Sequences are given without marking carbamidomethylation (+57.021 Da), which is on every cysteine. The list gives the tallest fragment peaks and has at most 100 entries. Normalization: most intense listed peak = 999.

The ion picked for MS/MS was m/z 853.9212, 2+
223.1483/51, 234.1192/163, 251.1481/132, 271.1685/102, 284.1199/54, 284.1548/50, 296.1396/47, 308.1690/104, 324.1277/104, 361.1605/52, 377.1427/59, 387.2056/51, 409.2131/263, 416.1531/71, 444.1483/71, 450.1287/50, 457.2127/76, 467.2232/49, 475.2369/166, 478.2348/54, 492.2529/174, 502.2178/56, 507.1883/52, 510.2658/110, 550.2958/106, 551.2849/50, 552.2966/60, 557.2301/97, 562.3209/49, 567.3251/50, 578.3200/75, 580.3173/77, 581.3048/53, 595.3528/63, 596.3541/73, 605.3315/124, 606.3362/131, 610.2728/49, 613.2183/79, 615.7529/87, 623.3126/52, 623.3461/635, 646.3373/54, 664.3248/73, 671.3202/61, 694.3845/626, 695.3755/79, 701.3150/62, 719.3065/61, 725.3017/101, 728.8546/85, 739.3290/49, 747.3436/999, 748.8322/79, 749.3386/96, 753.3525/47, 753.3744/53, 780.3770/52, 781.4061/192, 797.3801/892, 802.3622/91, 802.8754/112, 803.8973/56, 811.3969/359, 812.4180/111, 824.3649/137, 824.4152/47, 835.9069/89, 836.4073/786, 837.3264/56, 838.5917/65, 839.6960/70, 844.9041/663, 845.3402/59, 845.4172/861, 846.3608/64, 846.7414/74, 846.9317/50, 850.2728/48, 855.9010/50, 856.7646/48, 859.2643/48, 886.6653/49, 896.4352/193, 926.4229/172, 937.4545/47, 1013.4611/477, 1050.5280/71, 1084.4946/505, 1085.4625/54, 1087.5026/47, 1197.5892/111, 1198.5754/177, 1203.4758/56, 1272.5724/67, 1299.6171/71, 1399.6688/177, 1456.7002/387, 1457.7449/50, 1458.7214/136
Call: LHGTTLASDFNDFIR - 99%
Observed mass: 1705.828 Da
Order not shown by the fragments: F13-R15
Explained peaks: 251.1481 b2 | 308.1690 b3 | 377.1427 int. DFN | 409.2131 b4 | 492.2529 b5-H2O | 510.2658 b5 | 550.2958 y4 | 595.3528 a6 | 605.3315 b6-H2O | 623.3461 b6 | 646.3373 y5-H2O | 664.3248 y5 | 694.3845 b7 | 701.3150 b13-H2O²⁺ | 728.8546 y13²⁺ | 781.4061 b8 | 797.3801 y14²⁺ | 811.3969 y6 | 844.9041 parent-H2O²⁺ | 845.4172 parent-NH3²⁺ | 896.4352 b9 | 926.4229 y7 | 1013.4611 y8 | 1084.4946 y9 | 1197.5892 y10 | 1272.5724 b12 | 1399.6688 y12 | 1456.7002 y13

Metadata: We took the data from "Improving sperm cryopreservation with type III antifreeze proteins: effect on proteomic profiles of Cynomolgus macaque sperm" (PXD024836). Sample details: organism: Macaca fascicularis; material: sperm. Digestion was done with trypsin. MS instrument: timsTOF Pro.